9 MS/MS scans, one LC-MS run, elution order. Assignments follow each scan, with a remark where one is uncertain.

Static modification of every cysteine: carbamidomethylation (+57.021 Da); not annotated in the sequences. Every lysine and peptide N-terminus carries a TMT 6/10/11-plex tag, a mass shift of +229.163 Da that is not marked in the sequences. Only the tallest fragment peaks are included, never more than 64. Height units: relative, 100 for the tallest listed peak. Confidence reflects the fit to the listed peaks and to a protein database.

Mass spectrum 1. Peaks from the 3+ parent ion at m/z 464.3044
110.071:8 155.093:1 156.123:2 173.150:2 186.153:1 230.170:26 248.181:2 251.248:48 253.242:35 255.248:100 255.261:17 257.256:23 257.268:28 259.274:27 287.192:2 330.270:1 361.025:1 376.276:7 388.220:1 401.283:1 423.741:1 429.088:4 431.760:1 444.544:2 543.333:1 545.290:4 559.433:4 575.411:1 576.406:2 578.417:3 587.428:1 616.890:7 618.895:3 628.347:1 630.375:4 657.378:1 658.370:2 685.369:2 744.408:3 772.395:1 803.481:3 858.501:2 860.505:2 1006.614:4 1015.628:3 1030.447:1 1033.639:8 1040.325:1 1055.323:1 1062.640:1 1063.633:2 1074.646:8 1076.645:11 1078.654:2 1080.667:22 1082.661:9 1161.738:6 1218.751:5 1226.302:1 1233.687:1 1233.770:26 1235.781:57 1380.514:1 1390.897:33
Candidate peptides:
1) GGSNIKK, tentative
Explained peaks: 230.170: tag ion, 287.192: b1, 376.276: y1, 545.290: b4, 630.375: a5, 658.370: b5, 1015.628: b6, 1390.897: p

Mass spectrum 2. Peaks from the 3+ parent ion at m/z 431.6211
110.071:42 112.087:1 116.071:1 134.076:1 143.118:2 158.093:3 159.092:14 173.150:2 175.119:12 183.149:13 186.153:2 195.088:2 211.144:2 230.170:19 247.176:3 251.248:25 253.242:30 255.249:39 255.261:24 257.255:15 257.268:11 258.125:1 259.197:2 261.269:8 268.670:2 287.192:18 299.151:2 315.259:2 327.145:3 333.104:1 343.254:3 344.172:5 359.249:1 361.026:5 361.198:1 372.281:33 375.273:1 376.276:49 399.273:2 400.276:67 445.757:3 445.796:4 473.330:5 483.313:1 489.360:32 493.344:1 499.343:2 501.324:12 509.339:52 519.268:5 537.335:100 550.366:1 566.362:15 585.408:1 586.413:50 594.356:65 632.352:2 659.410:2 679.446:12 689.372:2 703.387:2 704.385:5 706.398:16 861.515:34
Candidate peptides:
1) GIHGIPIK, fairly confident
Theoretical neutral mass: 1291.8382 Da
Explained peaks: 110.071: imm H, 183.149: IP-28 internal, 195.088: HG internal, 211.144: IP internal, 230.170: tag ion, 259.197: a1, 287.192: b1, 359.249: y1-17, 372.281: a2, 376.276: y1, 400.276: b2, 489.360: y2, 509.339: a3, 537.335: b3, 566.362: a4, 586.413: y3, 594.356: b4

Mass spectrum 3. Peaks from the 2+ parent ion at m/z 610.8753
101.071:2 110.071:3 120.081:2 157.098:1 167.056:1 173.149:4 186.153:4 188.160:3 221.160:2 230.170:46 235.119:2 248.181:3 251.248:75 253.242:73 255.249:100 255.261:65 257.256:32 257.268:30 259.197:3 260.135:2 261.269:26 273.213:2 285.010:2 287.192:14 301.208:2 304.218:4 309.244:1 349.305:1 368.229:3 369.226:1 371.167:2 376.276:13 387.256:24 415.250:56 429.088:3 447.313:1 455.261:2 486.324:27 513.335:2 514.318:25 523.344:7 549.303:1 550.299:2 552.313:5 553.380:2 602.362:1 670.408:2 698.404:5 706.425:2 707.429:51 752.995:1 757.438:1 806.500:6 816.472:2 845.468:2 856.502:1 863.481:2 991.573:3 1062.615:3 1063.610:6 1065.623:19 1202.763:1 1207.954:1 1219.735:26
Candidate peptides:
1) GQVPSFK, tentative
Explained peaks: 101.071: imm Q, 120.081: imm F, 230.170: tag ion, 259.197: a1, 287.192: b1, 376.276: y1, 387.256: a2, 415.250: b2, 486.324: a3, 514.318: b3, 523.344: y2, 602.362: p-17^2+, 670.408: a5, 698.404: b5, 707.429: y4, 806.500: y5, 845.468: b6

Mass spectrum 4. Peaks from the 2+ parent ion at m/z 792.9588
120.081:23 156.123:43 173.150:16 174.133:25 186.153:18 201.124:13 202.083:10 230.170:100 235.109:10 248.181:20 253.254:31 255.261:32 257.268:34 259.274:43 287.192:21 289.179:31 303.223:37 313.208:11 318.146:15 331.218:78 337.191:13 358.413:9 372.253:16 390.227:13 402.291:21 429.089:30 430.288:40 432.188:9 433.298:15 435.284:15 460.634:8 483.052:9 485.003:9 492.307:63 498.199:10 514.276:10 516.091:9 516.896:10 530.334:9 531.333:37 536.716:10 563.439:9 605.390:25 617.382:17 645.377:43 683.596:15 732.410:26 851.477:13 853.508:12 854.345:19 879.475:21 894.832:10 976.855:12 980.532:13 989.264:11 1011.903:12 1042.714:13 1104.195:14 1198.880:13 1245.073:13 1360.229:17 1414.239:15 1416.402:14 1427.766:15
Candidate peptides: no peptide assigned

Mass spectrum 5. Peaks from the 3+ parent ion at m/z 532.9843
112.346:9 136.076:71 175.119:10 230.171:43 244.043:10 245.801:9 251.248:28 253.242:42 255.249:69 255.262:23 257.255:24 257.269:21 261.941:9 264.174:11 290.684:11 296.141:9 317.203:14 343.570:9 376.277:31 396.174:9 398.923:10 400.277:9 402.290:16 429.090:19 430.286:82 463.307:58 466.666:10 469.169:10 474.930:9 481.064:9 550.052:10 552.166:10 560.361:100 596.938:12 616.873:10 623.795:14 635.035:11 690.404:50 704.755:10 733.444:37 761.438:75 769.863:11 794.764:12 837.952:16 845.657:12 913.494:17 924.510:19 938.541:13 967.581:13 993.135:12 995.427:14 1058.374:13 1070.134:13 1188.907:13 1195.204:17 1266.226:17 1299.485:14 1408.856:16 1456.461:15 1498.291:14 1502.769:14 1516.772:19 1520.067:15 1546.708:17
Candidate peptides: unknown

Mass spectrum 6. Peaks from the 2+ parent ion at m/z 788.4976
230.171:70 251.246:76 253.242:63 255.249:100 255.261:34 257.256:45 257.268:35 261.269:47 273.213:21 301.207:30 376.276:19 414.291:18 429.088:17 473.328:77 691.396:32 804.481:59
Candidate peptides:
1) AINYLVTVPK, fairly confident
Theoretical neutral mass: 1574.9802 Da
Explained peaks: 230.171: tag ion, 273.213: a1, 301.207: b1, 376.276: y1, 414.291: b2, 473.328: y2, 691.396: b4, 804.481: b5

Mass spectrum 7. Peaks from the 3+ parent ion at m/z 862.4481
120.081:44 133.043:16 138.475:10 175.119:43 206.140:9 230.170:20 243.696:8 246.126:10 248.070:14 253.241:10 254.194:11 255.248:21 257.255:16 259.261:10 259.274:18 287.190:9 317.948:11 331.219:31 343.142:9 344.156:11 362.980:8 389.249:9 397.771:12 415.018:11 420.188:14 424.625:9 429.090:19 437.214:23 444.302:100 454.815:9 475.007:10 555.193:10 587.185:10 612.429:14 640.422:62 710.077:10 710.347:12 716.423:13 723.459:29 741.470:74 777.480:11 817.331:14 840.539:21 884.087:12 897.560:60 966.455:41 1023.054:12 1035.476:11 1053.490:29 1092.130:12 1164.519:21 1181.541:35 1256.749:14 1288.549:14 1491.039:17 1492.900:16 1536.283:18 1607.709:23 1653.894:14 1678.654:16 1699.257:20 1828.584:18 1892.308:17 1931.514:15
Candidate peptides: none found

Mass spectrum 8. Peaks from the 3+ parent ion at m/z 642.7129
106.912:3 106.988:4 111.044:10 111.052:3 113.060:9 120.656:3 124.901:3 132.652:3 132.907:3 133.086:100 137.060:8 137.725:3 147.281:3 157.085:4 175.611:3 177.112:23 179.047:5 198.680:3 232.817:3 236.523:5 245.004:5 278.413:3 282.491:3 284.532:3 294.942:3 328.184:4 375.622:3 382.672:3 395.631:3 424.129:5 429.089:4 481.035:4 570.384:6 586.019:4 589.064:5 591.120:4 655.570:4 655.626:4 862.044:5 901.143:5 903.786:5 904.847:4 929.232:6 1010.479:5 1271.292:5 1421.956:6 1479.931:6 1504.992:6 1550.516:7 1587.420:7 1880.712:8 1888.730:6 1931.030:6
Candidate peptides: none found

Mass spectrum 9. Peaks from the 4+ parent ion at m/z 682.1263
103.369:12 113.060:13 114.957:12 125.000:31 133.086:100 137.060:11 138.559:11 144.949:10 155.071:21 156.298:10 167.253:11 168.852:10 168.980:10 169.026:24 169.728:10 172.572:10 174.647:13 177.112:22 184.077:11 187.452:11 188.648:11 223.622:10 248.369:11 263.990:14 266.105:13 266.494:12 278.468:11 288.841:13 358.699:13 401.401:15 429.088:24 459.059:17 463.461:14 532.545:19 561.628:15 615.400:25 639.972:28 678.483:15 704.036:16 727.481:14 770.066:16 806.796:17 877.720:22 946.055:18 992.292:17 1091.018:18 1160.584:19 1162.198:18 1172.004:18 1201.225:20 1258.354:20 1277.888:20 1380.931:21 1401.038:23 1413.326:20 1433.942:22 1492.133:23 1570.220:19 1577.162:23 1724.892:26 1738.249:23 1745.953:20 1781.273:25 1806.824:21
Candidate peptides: unknown

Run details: Source organism: Cyprinodon variegatus. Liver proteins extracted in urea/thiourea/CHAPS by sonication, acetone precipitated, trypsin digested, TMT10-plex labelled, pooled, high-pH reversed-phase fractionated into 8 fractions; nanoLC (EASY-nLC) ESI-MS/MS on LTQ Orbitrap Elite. Sample details: run type: fraction series; material: liver; sex: male; TMT mix: 5 ethinyl estradiol 100 ng/L pools and 5 solvent control (DMSO) pools; time: 7 days exposure. Peptides were produced with trypsin as the protease. Instrument = LTQ Orbitrap Elite.